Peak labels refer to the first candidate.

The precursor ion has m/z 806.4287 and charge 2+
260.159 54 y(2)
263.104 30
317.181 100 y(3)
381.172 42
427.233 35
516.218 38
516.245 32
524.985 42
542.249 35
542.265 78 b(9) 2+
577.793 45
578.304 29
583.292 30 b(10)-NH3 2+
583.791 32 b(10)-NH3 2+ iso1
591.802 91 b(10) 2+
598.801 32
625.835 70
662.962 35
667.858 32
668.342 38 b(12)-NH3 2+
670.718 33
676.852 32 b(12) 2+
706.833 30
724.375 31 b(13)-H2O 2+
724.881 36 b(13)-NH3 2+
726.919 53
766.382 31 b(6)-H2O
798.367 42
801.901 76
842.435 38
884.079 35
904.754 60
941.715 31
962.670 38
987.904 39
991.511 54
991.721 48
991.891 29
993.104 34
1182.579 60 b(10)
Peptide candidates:
1. EEQLRQGQNVIGLQ: good
Elemental formula: C67H114N22O24 | Error: +3.2 ppm | Explained intensity: 35% | Protein: Transgelin-3 (Tagln3, Q9R1Q8) | Residues: 164-177 | Taxon: Mus musculus | Measured neutral mass: 1610.843 Da | Residues whose order the peaks leave open: E1-N9, L13-Q14

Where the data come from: This sample is of Mus musculus origin. Sample conditions: material: cerebellum; extract: endogenous peptide extract. There was no protease digestion in this experiment. Which instrument? timsTOF HT.